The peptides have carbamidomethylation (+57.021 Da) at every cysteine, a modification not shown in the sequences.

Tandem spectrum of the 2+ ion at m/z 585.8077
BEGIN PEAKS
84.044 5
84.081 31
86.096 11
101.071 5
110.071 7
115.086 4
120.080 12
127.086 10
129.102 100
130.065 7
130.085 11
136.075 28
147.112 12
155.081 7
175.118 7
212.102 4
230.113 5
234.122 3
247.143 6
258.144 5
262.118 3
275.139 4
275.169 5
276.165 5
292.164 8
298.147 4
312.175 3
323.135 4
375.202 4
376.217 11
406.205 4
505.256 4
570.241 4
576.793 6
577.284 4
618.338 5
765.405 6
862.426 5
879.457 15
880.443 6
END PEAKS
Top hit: YKNFLETQK
Reliability: 0.99
Alternative assignments: n/a
PTMs: none | Chemical formula: C54H83N13O16 | Intensity explained: 77% | Bonds covered: 7 of 8 | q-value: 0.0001 | Protein: Thiazole synthase (thiG, A0A0K2GH65) | Residues: 24-32 | Protein's organism: Nitrospira moscoviensis | Precursor neutral mass: 1169.601 Da | Order taken from the database: Y1-K2
Peak annotations: 147.112 y_1, 275.169 y_2, 376.217 y_3, 505.256 y_4, 618.338 y_5, 765.405 y_6, 879.457 y_7, 292.164 b_2, 406.205 b_3, 129.102 y_1-H2O, 130.085 y_1-NH3, 258.144 y_2-NH3, 862.426 y_7-NH3, 275.139 b_2-NH3, 576.793 parent-H2O++, 577.284 parent-NH3++, 375.202 internal NFL, 84.044 immonium E-H2O, 84.081 immonium K-NH3, 86.096 immonium L/I, 101.071 immonium Q, 120.080 immonium F, 136.075 immonium Y

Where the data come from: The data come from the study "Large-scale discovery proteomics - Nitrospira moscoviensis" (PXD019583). Derived from Nitrospira moscoviensis. Conditions of this sample: run type: fraction series; strain: M-1; genome: NZ_CP011801.1; material: cells; medium: NOB mineral salts medium with nitrite; setting: membrane bioreactor, steady state; extract: soluble protein fraction, high pH reversed-phase fractionated; fraction: high pH fraction 4. The proteins had been digested by trypsin. The spectra were recorded on Q Exactive.